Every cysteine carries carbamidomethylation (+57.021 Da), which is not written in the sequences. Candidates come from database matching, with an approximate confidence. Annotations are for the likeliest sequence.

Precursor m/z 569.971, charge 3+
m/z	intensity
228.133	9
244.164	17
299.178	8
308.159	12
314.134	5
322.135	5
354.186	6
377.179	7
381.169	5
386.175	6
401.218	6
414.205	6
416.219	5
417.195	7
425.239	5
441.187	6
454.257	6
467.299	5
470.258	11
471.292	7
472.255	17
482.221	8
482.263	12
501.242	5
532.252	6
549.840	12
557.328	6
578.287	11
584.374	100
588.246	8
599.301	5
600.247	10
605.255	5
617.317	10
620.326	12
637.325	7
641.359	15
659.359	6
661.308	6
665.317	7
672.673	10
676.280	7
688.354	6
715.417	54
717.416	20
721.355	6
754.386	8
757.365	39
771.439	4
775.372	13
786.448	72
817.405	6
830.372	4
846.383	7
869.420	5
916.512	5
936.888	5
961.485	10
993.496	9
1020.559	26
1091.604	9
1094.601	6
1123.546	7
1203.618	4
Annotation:
584.374  y5
786.448  y7
715.417  y6
757.365  b8-18
1020.559  y9
472.255  int. MLNL
244.164  y2
775.372  b8
470.258  b5-18
617.317  b6
993.496  b10
1091.604  y10
228.133  int. LN
754.386  y14^2
417.195  int. STVE
471.292  y4
377.179  int. ASFA
688.354  b7
454.257  y4-17
599.301  b6-18
916.512  y8-17
1203.618  y11-17
Leading candidate: SLSTVEASFAMLNLPK, 0.99
Mods: none
Formula: C76H126N18O24S
Bond coverage: 9 of 15
Order not fixed by the main ion series: S1-L2, S3-E6, N13-L14, P15-K16

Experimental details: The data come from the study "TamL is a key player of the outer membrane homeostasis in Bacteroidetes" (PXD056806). Source species: Flavobacterium johnsoniae. Proteolysis: trypsin. The peptides were measured on timsTOF Pro.